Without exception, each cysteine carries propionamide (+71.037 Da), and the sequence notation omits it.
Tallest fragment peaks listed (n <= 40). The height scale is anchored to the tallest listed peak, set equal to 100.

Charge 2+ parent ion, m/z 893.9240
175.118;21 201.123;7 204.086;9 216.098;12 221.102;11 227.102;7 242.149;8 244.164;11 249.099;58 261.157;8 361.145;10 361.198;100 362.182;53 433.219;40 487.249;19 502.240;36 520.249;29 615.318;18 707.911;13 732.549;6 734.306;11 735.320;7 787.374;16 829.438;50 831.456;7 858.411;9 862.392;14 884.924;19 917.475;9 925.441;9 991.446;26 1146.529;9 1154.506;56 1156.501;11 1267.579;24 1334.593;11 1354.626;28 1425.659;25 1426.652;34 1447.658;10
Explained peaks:
mz,ion
175.118,y1
201.123,internal-SI
221.102,a2
249.099,b2
361.198,y2
362.182,b3
433.219,b4
502.240,b5-H2O
520.249,b5
615.318,b6-H2O
734.306,y5
862.392,y6
884.924,precursor-H2O^2
925.441,b8
991.446,y7
1154.506,y8
1267.579,y9
1354.626,y10
1425.659,y11
1426.652,b12
Peptide: (pyro)-QHLASIYEKEEDWR (0.99)
Formula: C80H115N21O26
Calculated monoisotopic mass: 1785.8322 Da
Mass error: +0.7 ppm
Matched intensity: 72%
Species: Mus musculus
Neutral mass: 1785.833 Da
Order not shown by the fragments: Q1-H2, E10-D12

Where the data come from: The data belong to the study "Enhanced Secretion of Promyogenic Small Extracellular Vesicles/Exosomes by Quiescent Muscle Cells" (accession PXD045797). The origin of the sample is Mus musculus. Sample conditions: strain: C2C12A2 myoblast subclone; material: small extracellular vesicles (exosomes) from culture supernatant; extract: ultracentrifugation exosome pellet, SDS-PAGE in-gel trypsin digest. Enzyme: trypsin. These are HCD spectra acquired on Orbitrap Exploris 240.